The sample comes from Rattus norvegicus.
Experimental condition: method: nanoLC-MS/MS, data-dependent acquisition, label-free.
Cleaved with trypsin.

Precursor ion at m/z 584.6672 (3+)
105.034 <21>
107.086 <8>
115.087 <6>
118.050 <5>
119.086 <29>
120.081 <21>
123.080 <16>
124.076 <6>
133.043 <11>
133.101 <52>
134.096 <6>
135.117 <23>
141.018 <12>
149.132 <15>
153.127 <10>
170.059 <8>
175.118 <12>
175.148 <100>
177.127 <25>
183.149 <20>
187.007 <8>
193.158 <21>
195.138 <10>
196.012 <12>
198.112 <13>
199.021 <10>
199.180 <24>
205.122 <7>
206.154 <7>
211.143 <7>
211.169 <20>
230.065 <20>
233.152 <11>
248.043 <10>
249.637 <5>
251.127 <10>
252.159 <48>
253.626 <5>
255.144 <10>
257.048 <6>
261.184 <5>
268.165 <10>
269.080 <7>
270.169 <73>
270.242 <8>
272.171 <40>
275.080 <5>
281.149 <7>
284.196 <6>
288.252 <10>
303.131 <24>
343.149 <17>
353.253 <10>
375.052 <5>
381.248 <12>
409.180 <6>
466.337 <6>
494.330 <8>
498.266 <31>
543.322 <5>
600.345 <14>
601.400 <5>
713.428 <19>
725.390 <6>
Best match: IIPIGLLFC(cam)NLPEPR
Probability: 70%
Lower-ranked matches: other 30%
Observed mass: 1750.980 Da
Labelled peaks: 120.081 is immonium F, 133.043 is immonium C(cam), 175.118 is y1, 199.180 is a2, 249.637 is y4++, 255.144 is y2-NH3, 272.171 is y2, 466.337 is a5, 494.330 is b5, 498.266 is y4, 725.390 is y6